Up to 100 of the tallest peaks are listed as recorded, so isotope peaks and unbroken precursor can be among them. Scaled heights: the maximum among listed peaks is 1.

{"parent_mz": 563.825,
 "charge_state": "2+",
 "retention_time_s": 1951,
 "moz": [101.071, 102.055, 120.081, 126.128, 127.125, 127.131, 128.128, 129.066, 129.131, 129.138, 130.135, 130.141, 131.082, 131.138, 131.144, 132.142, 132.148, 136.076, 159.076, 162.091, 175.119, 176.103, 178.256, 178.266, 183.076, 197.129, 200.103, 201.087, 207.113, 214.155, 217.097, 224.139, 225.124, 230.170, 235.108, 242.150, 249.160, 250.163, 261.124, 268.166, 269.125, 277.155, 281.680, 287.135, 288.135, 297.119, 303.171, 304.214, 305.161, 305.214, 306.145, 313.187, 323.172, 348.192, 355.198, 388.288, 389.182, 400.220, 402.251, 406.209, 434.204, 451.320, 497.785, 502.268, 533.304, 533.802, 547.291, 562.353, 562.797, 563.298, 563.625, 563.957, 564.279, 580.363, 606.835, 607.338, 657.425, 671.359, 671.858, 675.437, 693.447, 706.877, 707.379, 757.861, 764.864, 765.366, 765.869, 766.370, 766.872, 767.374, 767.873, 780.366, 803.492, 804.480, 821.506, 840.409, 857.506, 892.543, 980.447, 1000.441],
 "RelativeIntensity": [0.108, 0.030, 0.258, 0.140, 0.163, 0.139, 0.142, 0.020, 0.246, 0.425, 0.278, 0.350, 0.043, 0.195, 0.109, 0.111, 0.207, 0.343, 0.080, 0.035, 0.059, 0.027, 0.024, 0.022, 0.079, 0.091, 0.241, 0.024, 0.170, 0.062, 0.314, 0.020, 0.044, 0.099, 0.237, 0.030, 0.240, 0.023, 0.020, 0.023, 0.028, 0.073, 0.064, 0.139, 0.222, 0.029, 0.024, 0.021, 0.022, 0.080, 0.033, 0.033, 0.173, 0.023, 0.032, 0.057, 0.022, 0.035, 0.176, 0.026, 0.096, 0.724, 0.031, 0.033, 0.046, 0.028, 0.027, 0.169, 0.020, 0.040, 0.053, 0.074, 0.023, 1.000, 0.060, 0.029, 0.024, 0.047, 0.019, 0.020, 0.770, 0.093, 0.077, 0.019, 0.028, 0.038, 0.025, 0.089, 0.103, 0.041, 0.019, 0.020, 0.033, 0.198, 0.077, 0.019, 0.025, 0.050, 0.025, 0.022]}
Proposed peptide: FSAQLEK[TMTpro] - 0.95
Modifications: a TMTpro tag on K7; Molecular formula: C45[13C]7H84N10[15N]2O15; Theoretical neutral mass: 1125.6355 Da; Backbone bonds with an ion: 5 of 6; Protein match: Glycogen phosphorylase, brain form (Pygb, Q8CI94); Order not fixed by the main ion series: F1-S2
Interpreted peaks: y2 580.36, y3 693.45, y1 451.32, reporter ion 129.14, reporter ion 130.14, b2-H2O 217.10, reporter ion 130.14, immonium F 120.08, reporter ion 129.13, int(AQ) 200.10, b2 235.11, b3-H2O 288.14, reporter ion 132.15, y4-NH3 804.48, reporter ion 131.14, y4-H2O^2 402.25, a2 207.11, y2-H2O 562.35, reporter ion 127.13, reporter ion 128.13, reporter ion 126.13, reporter ion 127.13, int(SAQ) 287.14, reporter ion 132.14, reporter ion 131.14, immonium Q 101.07, b4 434.20, intact tag 305.21, int(SA) 159.08, y4 821.51, int(QL-CO) 214.16, y5 892.54, int(SA-CO) 131.08, int(SAQL) 400.22, int(AQL) 313.19, y4-H2O 803.49, b3 306.15, int(QL) 242.15, immonium E 102.06, int(SAQ-H2O) 269.13, b5 547.29, a4 406.21, y3-H2O 675.44

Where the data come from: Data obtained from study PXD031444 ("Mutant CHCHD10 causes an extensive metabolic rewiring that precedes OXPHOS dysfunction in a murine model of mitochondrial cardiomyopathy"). The biological source of the sample is Mus musculus. Sample conditions: material: heart. Proteolysis was carried out with trypsin. Mass spectrometer Orbitrap Fusion Lumos, fragmentation HCD.